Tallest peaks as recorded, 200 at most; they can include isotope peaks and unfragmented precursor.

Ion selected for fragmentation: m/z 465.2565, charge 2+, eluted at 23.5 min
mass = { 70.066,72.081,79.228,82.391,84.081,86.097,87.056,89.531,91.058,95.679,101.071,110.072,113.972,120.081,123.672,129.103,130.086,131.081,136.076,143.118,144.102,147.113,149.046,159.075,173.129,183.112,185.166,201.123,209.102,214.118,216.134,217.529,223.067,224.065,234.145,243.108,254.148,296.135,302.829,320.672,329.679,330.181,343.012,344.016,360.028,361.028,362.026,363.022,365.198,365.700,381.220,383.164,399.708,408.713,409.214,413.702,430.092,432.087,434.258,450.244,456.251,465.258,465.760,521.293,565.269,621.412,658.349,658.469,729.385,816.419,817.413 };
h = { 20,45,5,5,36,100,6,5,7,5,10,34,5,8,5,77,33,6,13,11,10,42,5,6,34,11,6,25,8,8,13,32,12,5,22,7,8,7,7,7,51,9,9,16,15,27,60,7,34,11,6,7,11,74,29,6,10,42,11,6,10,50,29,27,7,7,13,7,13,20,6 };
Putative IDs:
* ISAHSSLSK 99%
Chemical formula: C39H68N12O14 | Calculated mass: 928.4978 Da | Intensity explained: 65% | Bond coverage: 7 of 8 | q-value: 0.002 | Specificity: one end was not made by the enzyme
Assignments: 84.081 K-NH3 immonium, 86.097 L/I immonium, 110.072 H immonium, 129.103 y1-H2O, 130.086 y1-NH3, 131.081 int(SA-CO), 147.113 y1, 159.075 int(SA), 173.129 a2, 183.112 b2-H2O, 201.123 b2, 209.102 int(AH), 216.134 y2-H2O, 234.145 y2, 254.148 b3-H2O, 296.135 int(SAH), 320.672 y6-H2O++, 329.679 y6++, 330.181 y6++ iso1, 365.198 y7++, 365.700 y7++ iso1, 383.164 int(SAHS), 399.708 y8-H2O++, 408.713 y8++, 409.214 y8++ iso1, 434.258 y4, 456.251 prec-H2O++, 465.258 prec++, 465.760 prec++ iso1, 521.293 y5, 565.269 b6-H2O, 658.349 y6, 729.385 y7, 816.419 y8

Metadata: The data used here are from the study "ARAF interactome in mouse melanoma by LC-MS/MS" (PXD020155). This sample is of Mus musculus origin. Conditions of this sample: strain: NRAS-mutated mouse melanoma cells; material: cultured melanoma cells; medium: HAM F-12 with 10% fetal bovine serum; extract: anti-ARAF immunoprecipitation, on-bead tryptic digest. Protease for the digest: trypsin. MS instrument: Q Exactive HF-X | fragmentation: HCD.